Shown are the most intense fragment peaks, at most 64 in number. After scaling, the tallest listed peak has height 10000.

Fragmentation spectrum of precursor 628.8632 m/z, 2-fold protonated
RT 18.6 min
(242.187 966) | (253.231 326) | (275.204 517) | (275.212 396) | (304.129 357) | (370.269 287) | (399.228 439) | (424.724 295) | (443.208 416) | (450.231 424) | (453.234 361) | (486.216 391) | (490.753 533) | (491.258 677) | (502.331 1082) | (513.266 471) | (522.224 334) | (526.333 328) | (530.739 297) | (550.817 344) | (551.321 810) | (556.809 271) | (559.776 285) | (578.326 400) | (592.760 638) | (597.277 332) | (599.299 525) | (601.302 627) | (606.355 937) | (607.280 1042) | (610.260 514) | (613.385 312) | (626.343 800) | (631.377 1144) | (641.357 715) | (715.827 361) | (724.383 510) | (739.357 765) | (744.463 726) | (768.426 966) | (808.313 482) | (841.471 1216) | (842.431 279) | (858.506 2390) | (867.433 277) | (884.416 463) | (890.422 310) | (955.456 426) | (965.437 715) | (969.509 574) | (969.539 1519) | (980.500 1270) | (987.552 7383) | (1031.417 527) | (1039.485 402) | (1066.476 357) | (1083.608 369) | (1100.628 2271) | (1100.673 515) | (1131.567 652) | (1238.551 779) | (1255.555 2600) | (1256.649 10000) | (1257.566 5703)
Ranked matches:
* (cam)-VLENIELNKK | 0.90
Modifications: carbamidomethylation on the N-terminus | Molecular formula: C55H97N15O18 | Calculated monoisotopic mass: 1255.7136 Da | Precursor error: -1.4 ppm | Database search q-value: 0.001 | Source protein: Eukaryotic translation initiation factor 3 subunit L (Eif3l, Q8QZY1) | Protein positions: 293-302 | Order taken from the database: L7-N8
Peak assignments:
ion	m/z
y(2)	275.204
y(4)	502.331
y(5)	631.377
y(6)	744.463
y(7)	858.506
y(8)	987.552
y(9)	1100.628
y(9)++	550.817
b(3)	399.228
b(4)	513.266
b(5)	626.343
y(7)-NH3	841.471
y(8)-H2O	969.539
y(9)-NH3	1083.608
a(2)	242.187
internal ENIE	486.216

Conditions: The specimen is from Mus musculus. Protease used: trypsin. The peptide ions were fragmented by CID; the mass spectrometer was Q Exactive HF.